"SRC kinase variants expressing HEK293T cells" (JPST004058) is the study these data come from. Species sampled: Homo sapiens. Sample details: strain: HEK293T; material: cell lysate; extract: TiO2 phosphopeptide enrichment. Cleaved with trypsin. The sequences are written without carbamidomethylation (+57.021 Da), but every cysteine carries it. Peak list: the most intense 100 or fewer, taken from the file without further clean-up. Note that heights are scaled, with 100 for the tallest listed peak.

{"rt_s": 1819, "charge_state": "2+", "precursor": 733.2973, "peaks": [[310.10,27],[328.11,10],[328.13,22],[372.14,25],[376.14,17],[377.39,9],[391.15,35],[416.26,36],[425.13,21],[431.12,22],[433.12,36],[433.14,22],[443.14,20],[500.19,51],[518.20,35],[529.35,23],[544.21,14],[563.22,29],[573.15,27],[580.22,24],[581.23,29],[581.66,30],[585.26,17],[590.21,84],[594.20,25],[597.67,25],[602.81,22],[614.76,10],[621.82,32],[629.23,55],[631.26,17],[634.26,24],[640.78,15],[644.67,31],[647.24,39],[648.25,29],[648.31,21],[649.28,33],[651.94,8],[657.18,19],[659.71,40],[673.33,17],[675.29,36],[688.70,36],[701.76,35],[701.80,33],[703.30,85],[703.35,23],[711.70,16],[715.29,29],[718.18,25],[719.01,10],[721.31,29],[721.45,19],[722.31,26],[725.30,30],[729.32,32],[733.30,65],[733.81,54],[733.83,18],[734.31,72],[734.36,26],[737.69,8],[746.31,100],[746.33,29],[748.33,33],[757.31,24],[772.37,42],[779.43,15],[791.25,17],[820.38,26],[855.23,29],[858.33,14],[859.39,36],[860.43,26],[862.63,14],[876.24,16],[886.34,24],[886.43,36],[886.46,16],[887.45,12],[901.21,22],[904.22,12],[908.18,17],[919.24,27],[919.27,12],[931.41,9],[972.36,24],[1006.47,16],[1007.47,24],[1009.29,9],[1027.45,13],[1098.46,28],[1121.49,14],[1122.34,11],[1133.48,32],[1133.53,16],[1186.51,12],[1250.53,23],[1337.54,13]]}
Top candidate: EGMDM[Oxidation]NY[Phospho]IIQR 70% or EGM[Oxidation]DMNY[Phospho]IIQR 15%
These differ only in where the modification sits.
Source protein: SAP30-binding protein (SAP30BP, Q9UHR5)
Protein positions: 145-155
Measured neutral mass: 1464.580 Da
What each peak is (first sequence): y3+ +IQR = 416.26, y4+ +I = 529.35, y5+ +Y[Phospho] = 772.37, y6+ +N = 886.43, b4+ = 433.14, y9-H2O++ = 631.26, b7-H2O+ = 919.24, precursor++ = 733.30